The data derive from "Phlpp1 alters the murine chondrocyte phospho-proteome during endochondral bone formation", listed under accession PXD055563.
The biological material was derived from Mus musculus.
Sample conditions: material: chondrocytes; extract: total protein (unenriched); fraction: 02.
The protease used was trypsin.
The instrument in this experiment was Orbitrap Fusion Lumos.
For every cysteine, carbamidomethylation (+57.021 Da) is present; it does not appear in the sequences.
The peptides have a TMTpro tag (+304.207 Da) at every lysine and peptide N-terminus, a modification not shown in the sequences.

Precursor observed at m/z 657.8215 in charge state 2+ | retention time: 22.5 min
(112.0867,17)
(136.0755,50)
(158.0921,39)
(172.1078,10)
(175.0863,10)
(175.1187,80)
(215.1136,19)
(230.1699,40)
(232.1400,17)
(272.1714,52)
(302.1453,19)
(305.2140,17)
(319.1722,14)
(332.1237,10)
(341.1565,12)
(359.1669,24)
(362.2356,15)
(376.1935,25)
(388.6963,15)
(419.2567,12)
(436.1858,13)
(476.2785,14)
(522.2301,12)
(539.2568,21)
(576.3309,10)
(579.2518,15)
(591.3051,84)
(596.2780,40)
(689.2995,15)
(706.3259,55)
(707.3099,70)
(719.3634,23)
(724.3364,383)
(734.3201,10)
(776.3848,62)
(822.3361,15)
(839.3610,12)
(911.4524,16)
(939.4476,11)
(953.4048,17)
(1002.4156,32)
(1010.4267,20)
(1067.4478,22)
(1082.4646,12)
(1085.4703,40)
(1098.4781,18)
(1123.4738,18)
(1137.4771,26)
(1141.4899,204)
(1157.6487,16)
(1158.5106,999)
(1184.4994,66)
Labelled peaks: 112.09 is imm R-NH3, 136.08 is imm Y, 158.09 is y1-NH3, 175.12 is y1, 215.11 is y2-NH3, 232.14 is y2, 302.15 is y3-NH3, 305.21 is whole tag, 319.17 is y3, 359.17 is y4-NH3, 362.24 is b1, 376.19 is y4, 419.26 is b2, 476.28 is b3, 522.23 is y5-NH3, 539.26 is y5, 579.25 is y6-NH3, 591.31 is b4, 596.28 is y6, 706.33 is y7-H2O, 707.31 is y7-NH3, 719.36 is b5, 724.34 is y7, 776.38 is b6, 822.34 is y8-NH3, 839.36 is y8, 911.45 is a7, 939.45 is b7, 953.40 is y10
Peptide matches:
1. GGGDQGYGSGR (prob. 0.99)
PTMs: only the fixed ones
Calculated monoisotopic mass: 1313.6285 Da
Matched intensity: 42%
Backbone bonds with an ion: 10 of 10
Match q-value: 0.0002
Protein match: RNA-binding protein 3 (Rbm3, O89086)
Taxon: Mus musculus